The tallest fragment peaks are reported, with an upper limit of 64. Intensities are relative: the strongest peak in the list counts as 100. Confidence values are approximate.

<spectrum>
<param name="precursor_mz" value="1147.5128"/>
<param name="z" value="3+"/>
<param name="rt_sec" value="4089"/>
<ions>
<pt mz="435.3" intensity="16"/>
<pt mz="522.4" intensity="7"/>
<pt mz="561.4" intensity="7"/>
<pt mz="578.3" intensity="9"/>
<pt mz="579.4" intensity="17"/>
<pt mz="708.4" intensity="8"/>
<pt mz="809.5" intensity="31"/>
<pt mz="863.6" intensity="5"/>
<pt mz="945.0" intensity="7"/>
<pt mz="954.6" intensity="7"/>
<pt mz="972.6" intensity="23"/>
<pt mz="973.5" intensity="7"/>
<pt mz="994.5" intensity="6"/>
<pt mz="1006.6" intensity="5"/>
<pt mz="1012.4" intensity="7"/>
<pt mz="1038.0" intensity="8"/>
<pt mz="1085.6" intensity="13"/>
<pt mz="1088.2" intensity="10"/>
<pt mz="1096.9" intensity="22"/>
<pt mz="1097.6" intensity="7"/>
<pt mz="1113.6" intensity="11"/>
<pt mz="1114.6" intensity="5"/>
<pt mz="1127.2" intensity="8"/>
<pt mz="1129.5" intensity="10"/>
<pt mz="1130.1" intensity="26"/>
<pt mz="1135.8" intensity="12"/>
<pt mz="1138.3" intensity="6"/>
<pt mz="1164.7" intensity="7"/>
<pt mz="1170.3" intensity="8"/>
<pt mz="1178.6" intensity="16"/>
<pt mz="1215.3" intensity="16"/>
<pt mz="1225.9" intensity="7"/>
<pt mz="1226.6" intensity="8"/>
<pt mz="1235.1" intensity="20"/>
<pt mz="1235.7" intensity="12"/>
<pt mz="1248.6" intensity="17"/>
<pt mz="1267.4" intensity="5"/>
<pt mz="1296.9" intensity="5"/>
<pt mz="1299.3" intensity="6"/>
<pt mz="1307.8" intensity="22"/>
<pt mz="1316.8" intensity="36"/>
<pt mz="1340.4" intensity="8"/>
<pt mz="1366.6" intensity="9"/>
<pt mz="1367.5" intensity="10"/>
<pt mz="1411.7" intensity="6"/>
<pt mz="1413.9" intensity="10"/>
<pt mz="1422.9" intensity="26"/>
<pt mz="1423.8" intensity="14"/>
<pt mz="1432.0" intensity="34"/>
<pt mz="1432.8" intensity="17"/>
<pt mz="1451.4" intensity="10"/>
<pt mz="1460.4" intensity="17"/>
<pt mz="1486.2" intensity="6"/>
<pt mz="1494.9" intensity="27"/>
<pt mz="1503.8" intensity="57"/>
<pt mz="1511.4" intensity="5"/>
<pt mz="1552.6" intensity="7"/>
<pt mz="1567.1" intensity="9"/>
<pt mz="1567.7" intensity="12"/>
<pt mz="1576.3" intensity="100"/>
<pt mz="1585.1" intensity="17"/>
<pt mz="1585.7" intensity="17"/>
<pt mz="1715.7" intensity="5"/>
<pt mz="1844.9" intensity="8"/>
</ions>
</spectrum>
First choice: QQYGTPSSYTGPVDAYEGQYYLYTEGSYPR
Chance of being right: 99%
Mods: none
Mass error: +0.3 ppm
Bond coverage: 20 of 29
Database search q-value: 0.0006
Taxon: Magallana gigas
Observed mass: 3439.517 Da
Residues the ladder does not order: Q1-Y3, G4-T5, P6-S7, G11-V13, D14-A15, G18-Q19, P29-R30
Peak annotations: {"435.3": "y3+", "522.4": "y4+", "579.4": "y5+", "708.4": "y6+", "809.5": "y7+", "972.6": "y8+", "1085.6": "y9+", "1248.6": "y10+", "1411.7": "y11+", "863.6": "y14++", "945.0": "y15++", "1038.0": "y17++", "1164.7": "y20++", "1215.3": "y21++", "1296.9": "y22++", "1340.4": "y23++", "1511.4": "y27++", "578.3": "b5+", "1012.4": "b9+", "1113.6": "b10+", "1366.6": "b13+", "1844.9": "b17+", "1096.9": "b20++", "1178.6": "b21++", "1235.1": "b22++", "1316.8": "b23++", "1367.5": "b24++", "1432.0": "b25++", "1460.4": "b26++", "1503.8": "b27++", "1585.7": "b28++", "954.6": "y8-H2O+", "1127.2": "y19-H2O++", "994.5": "b9-H2O+", "1006.6": "b19-H2O++", "1307.8": "b23-H2O++", "1422.9": "b25-H2O++", "1451.4": "b26-H2O++", "1494.9": "b27-H2O++", "1576.3": "b28-H2O++", "973.5": "y8+ M+1", "1114.6": "b10+ M+1"}

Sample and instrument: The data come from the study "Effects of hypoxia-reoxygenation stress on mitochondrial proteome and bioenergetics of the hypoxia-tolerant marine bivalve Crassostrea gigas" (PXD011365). This sample is of Magallana gigas origin. Sample details: material: gill mitochondria. Peptides were generated by digestion with trypsin. Fragmentation used: CID. Low-resolution MS/MS; allow 0.5 m/z on fragment masses.